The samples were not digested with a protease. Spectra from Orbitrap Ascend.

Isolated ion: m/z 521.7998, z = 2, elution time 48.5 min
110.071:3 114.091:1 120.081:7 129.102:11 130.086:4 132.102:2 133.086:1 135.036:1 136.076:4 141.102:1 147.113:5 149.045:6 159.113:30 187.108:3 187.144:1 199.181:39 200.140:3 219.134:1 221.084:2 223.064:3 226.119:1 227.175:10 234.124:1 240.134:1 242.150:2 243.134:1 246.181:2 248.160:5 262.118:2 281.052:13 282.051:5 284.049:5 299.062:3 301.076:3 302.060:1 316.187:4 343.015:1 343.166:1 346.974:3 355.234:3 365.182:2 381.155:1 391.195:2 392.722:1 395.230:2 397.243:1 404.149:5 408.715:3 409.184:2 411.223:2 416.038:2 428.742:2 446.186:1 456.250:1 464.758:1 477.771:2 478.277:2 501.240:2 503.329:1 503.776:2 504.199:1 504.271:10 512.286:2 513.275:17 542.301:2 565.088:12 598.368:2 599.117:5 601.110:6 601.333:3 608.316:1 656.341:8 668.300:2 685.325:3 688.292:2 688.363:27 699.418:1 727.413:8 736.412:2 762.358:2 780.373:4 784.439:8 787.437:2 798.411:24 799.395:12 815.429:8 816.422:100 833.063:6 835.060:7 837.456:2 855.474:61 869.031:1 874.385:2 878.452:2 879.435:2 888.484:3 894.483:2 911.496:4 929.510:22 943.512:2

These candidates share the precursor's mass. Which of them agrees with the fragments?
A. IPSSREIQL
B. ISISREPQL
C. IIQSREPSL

C. Ion matches (b and y): 4 for A, 4 for B and 14 for C.

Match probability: 0.99
Fragment assignments: 816.422 is y7, 199.181 is a2, 688.363 is y6, 798.411 is y7-H2O, 929.510 is y8, 799.395 is y7-NH3, 227.175 is b2, 727.413 is b6, 316.187 is y3, 911.496 is b8, 408.715 is y7 2+, 355.234 is b3, 601.333 is y5, 501.240 is QSRE internal, 132.102 is y1, 242.150 is IQ internal, 598.368 is b5, 114.091 is y1-H2O, 699.418 is a6, 219.134 is y2, 456.250 is b8 2+